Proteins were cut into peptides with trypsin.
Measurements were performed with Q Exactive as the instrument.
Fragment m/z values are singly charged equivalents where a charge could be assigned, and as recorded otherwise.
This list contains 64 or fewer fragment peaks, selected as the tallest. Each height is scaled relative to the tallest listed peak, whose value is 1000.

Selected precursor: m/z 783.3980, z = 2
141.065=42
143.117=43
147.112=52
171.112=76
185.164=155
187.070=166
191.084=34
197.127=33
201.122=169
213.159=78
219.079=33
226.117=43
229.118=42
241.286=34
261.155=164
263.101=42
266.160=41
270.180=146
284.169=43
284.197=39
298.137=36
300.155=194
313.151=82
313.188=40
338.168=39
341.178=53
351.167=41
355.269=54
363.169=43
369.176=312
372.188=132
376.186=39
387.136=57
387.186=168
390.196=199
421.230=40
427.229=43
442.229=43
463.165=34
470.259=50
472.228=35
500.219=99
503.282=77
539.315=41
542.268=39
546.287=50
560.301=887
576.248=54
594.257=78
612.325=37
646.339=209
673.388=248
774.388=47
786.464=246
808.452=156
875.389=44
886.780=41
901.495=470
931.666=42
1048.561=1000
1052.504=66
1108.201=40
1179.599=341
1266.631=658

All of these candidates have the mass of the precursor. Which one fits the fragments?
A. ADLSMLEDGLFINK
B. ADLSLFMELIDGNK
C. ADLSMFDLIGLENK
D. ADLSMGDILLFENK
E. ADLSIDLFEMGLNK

Which one? C, ADLSMFDLIGLENK. Count of matched b and y ions: 9 for A, 8 for B, 14 for C, 9 for D and 7 for E.

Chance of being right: 99%
Labelled peaks: 143.117 is int(IG-28), 147.112 is y1, 171.112 is int(IG), 187.070 is b2, 191.084 is int(SM-28), 201.122 is int(LS), 219.079 is int(SM), 229.118 is int(DL), 261.155 is y2, 263.101 is int(FD), 284.197 is int(LIG), 300.155 is b3, 369.176 is b4-18, 372.188 is y3-18, 376.186 is int(FDL), 387.186 is b4, 390.196 is y3, 500.219 is b5-18, 503.282 is y4, 560.301 is y5, 673.388 is y6, 774.388 is precursor-18^2, 786.464 is y7, 875.389 is b8-18, 901.495 is y8, 1048.561 is y9, 1179.599 is y10, 1266.631 is y11